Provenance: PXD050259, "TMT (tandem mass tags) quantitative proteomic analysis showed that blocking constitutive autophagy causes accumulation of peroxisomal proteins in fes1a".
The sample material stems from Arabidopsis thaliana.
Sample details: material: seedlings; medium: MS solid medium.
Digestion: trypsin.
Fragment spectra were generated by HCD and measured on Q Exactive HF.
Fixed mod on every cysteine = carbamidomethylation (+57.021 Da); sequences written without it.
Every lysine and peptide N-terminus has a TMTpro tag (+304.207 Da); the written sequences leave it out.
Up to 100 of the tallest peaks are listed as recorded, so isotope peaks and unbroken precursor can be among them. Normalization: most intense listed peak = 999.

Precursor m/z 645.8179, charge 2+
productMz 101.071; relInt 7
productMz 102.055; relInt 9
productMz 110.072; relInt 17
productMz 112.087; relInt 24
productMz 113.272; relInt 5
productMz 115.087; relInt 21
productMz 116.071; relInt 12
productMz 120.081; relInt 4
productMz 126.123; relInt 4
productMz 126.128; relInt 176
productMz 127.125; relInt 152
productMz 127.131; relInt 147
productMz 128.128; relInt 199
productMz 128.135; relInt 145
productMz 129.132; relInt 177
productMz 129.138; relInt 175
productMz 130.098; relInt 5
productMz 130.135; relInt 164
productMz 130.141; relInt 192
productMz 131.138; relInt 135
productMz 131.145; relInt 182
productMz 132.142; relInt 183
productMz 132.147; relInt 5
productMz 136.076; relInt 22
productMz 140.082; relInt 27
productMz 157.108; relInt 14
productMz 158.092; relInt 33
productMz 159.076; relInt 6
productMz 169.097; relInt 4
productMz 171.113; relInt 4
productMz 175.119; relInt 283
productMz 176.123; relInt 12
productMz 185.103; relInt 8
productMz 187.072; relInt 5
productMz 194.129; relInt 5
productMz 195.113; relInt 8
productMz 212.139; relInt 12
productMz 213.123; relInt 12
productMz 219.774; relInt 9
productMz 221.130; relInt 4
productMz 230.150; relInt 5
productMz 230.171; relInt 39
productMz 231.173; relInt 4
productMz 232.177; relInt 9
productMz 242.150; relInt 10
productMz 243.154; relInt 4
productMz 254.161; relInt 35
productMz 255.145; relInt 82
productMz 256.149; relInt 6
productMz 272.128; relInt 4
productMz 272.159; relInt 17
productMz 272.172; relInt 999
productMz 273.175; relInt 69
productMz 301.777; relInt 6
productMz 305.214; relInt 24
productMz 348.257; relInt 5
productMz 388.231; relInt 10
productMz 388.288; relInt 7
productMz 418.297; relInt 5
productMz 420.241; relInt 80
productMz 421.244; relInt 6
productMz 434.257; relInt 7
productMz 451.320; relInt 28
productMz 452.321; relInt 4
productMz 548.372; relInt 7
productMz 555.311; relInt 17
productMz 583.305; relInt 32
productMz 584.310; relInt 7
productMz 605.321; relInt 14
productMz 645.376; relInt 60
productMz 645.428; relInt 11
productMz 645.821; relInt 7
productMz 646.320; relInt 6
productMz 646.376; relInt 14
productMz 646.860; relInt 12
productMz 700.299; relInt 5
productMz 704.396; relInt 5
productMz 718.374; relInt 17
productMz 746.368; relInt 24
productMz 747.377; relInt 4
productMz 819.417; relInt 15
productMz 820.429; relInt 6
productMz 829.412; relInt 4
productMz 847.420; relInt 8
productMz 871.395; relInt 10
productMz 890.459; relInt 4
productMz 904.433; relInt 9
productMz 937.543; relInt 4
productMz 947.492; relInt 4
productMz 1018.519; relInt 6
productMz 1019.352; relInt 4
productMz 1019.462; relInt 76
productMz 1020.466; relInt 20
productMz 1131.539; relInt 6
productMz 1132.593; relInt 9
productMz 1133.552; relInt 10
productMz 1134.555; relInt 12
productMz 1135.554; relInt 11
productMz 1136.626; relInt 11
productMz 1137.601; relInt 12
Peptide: DYYTGDPR
Certainty: firm
Other candidates: none
Modified residues: only the fixed ones
Monoisotopic mass: 1289.6213 Da
Intensity explained: 88%
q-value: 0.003
Measured neutral mass: 1289.621 Da
Ion assignments: 112.09 is immonium R-NH3, 126.12 is reporter ion, 126.13 is reporter ion, 127.13 is reporter ion, 127.13 is reporter ion, 128.13 is reporter ion, 128.14 is reporter ion, 129.13 is reporter ion, 129.14 is reporter ion, 130.14 is reporter ion, 130.14 is reporter ion, 131.14 is reporter ion, 131.15 is reporter ion, 132.14 is reporter ion, 132.15 is reporter ion, 136.08 is immonium Y, 157.11 is y1-H2O, 158.09 is y1-NH3, 159.08 is int TG, 175.12 is y1, 176.12 is y1 isotope, 254.16 is y2-H2O, 255.15 is y2-NH3, 256.15 is y2-NH3 isotope, 272.17 is y2, 273.18 is y2 isotope, 305.21 is cleaved tag, 420.24 is b1, 421.24 is b1 isotope, 555.31 is a2, 583.31 is b2, 584.31 is b2 isotope, 645.82 is precursor 2+, 646.32 is precursor 2+ isotope, 718.37 is a3, 746.37 is b3, 747.38 is b3 isotope, 819.42 is a4, 829.41 is b4-H2O, 847.42 is b4, 871.40 is y7, 904.43 is b5, 1019.46 is b6, 1020.47 is b6 isotope